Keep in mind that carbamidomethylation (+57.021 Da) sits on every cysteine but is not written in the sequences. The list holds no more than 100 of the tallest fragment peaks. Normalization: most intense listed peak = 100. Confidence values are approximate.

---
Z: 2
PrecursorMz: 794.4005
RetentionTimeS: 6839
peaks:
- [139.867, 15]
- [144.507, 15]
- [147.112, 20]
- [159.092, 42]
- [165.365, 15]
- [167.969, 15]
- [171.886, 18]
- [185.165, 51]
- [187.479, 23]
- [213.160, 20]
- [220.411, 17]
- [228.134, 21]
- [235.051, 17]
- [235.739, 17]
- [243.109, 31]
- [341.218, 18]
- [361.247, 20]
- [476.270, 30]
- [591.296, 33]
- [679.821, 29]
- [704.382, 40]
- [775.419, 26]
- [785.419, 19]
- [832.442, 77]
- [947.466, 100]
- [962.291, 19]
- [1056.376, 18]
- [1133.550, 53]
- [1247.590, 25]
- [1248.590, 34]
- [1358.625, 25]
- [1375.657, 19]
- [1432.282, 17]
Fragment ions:
147.112 y1
361.247 y3
476.270 y4
591.296 y5
704.382 y6
775.419 y7
832.442 y8
947.466 y9
1133.550 y10
1247.590 y11
1375.657 y12
213.160 b2
341.218 b3
1358.625 y12-NH3
679.821 y12-NH3^2
185.165 a2
228.134 int(VQ)
243.109 int(QN)
159.092 imm W
1248.590 y11 M+1
Best hit: LVQNWDGALDDLTK (0.99)
Molecular formula: C70H110N18O24 | Calculated monoisotopic mass: 1586.7940 Da | Error: -4.8 ppm | Cleavages seen: 11 of 13 | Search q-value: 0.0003 | Protein: Eukaryotic translation initiation factor 3 subunit E (LOC113502235, A0A7E5WFR3) | Protein positions: 183-196 | Organism: Trichoplusia ni | Measured neutral mass: 1586.786 Da | Termini: one end was not made by the enzyme | Order not shown by the fragments: L1-V2, L12-T13

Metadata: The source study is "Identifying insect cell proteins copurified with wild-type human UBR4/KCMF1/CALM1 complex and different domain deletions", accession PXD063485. Species of origin: Trichoplusia ni. Experimental condition: strain: High Five cells; material: purified recombinant human UBR4/KCMF1/CALM1 complex with copurified insect proteins; extract: HisTrap affinity and size-exclusion purification. Protease: trypsin. Measured on Orbitrap Exploris 480 (HCD).